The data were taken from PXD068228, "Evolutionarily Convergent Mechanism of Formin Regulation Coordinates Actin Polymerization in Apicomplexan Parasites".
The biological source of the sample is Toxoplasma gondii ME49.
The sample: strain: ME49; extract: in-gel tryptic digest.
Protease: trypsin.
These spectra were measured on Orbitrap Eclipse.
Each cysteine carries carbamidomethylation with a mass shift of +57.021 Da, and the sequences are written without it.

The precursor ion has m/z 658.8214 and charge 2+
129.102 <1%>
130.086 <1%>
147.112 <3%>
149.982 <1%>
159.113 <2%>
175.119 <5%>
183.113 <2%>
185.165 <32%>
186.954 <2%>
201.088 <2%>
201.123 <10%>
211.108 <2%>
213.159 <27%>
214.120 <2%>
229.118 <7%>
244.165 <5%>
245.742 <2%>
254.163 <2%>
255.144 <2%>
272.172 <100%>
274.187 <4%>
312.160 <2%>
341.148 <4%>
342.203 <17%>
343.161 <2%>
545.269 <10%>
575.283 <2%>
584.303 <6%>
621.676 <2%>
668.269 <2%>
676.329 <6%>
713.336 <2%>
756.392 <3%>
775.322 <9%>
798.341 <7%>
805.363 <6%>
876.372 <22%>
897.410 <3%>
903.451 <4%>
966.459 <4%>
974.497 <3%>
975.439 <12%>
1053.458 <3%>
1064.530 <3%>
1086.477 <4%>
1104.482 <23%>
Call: LVEVTDDGTDPR (prob. 99%)
Mods: none
Theoretical neutral mass: 1315.6256 Da
Precursor error: +2.0 ppm
Source protein: Myosin G (TGME49_314780, A0A125YV37)
Protein positions: 30-41
Taxon: Toxoplasma gondii
Order taken from the database: L1-V2, G8-D10
Matched peaks: y(2)+ = 272.172 | a(2)+ = 185.165 | b(2)+ = 213.159 | y(10)+ = 1104.482 | y(8)+ = 876.372 | b(3)+ = 342.203 | y(9)+ = 975.439 | y(5)+ = 545.269 | int(VT) = 201.123 | y(7)+ = 775.322 | int(VE) = 229.118 | y(1)+ = 175.119 | y(10)-H2O+ = 1086.477 | int(VT-H2O) = 183.113 | y(2)-NH3+ = 255.144 | y(2)-H2O+ = 254.163 | int(VE-H2O) = 211.108
Probably mixed in: AAAEAFATPQDPK [z=2] - y(1)+ = 147.112 | b(3)+ = 214.120 | y(2)+ = 244.165 | b(4)+ = 343.161 | y(5)+ = 584.303 | y(7)+ = 756.392 | y(9)+ = 974.497